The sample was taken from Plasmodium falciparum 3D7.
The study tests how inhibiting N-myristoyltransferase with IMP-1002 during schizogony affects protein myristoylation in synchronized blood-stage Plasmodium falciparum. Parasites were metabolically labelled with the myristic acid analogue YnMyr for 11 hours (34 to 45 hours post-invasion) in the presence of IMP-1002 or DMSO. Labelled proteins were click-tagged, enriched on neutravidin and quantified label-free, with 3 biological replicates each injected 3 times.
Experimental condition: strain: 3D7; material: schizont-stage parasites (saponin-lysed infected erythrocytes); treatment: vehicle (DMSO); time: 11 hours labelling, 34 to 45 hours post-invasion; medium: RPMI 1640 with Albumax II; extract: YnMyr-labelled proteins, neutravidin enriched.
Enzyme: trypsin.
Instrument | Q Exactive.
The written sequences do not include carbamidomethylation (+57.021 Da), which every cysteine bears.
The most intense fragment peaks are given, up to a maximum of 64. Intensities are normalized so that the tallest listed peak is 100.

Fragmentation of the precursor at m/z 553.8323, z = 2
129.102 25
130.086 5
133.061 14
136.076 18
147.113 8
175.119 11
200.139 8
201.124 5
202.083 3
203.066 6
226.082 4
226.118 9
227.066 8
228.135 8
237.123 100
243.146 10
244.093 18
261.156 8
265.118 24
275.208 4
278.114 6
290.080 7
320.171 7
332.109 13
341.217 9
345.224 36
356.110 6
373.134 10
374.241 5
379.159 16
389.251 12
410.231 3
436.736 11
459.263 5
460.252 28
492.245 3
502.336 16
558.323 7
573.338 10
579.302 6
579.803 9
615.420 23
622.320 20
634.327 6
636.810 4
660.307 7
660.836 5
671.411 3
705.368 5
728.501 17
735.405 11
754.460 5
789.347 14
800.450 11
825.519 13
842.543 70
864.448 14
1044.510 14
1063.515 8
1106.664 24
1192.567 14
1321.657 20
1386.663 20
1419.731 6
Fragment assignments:
  147.113 y1 +K
  275.208 y2 +K
  389.251 y3 +N
  502.336 y4 +I
  615.420 y5 +L
  728.501 y6 +L
  842.543 y7 +N
  265.118 b2 +TY
  379.159 b3 +N
  492.245 b4 +L
  129.102 y1-18
  130.086 y1-17
  825.519 y7-17
  237.123 a2
  1106.664 precursor
  341.217 int NLL
  136.076 immonium Y
Interpretation: TYNLLINKK (99%)
PTMs: none
Molecular formula: C51H87N13O14
Theoretical neutral mass: 1105.6495 Da
Precursor mass error: +0.5 ppm
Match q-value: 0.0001
Source protein: YOP1-like protein, putative (PF3D7_1358700, Q8IDB8)
Location: 27-35
Observed mass: 1105.650 Da
Probable second peptide in the scan: DQEITM(ox)INK/2 at m/z 554.27, with b2 244.093, y2 261.156, b3 373.134, y3 374.241, y5 622.320, y6 735.405, y7 864.448